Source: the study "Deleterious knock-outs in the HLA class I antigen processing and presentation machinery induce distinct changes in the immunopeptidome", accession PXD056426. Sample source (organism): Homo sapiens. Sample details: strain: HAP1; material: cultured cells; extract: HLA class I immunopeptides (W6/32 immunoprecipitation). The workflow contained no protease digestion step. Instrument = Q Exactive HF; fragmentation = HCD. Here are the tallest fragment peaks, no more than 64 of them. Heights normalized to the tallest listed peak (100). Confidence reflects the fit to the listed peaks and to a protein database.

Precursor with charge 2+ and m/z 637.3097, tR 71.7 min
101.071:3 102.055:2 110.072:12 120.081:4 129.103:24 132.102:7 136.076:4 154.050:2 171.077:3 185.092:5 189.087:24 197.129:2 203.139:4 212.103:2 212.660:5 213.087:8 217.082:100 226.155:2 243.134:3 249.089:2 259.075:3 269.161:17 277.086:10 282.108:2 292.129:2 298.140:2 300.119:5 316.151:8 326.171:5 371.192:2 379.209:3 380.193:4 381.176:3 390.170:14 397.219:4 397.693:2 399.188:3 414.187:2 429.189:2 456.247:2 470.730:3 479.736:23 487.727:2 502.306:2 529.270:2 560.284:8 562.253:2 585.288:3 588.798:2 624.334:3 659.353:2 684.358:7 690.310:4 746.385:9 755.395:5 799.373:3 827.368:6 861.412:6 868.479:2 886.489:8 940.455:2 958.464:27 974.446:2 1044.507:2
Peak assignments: immonium Q = 101.071 | immonium E = 102.055 | immonium H = 110.072 | y1 = 132.102 | immonium Y = 136.076 | int PD-CO = 185.092 | a2 = 189.087 | int VP = 197.129 | int PD = 213.087 | b2 = 217.082 | y2 = 269.161 | int PDS-H2O = 282.108 | int YQ = 292.129 | b3-H2O = 298.140 | int PDS = 300.119 | b3 = 316.151 | int EVP = 326.171 | y3-H2O = 379.209 | y3-NH3 = 380.193 | y3 = 397.219 | int VPDS = 399.188 | int YQH = 429.189 | y8-H2O++ = 470.730 | y8++ = 479.736 | y9++ = 529.270 | y4 = 560.284 | int PDSVY = 562.253 | y5 = 659.353 | int PDSVYQ = 690.310 | y6 = 746.385 | y7 = 861.412 | y8-H2O = 940.455 | y8 = 958.464
Best candidate: SEVPDSVYQHL
Reliability: almost certain
Competing matches: none found
Molecular formula: C56H84N14O20 | Mass error: +4.9 ppm | Intensity explained: 70% | Cleavages seen: 9 of 10 | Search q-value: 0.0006 | Organism: Homo sapiens | Precursor neutral mass: 1272.605 Da | Order not shown by the fragments: S1-E2